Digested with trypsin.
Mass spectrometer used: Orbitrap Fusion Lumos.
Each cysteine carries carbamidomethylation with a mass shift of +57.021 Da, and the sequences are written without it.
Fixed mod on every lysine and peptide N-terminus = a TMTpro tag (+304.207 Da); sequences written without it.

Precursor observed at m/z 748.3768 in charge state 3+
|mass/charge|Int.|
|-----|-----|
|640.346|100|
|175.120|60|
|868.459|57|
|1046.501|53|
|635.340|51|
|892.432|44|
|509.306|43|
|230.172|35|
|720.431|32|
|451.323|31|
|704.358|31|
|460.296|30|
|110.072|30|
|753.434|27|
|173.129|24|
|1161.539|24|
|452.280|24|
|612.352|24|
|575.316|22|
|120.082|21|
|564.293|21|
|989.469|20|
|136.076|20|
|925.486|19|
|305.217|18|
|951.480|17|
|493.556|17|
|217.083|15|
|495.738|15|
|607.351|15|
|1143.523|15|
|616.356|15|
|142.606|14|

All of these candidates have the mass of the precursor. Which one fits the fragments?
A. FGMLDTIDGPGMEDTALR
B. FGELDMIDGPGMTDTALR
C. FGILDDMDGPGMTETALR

FGMLDTIDGPGMEDTALR, listed as A.

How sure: firm, 99%
Ion assignments: imm. F = 120.082, y1 = 175.120, internal DT = 217.083, cleaved tag = 305.217, b1 = 452.280, y4 = 460.296, b2 = 509.306, y5 = 575.316, a3 = 612.352, b3 = 640.346, y6 = 704.358, b4 = 753.434, b5 = 868.459, y8 = 892.432, b6-H2O = 951.480, y9 = 989.469, y10 = 1046.501, y11-H2O = 1143.523, y11 = 1161.539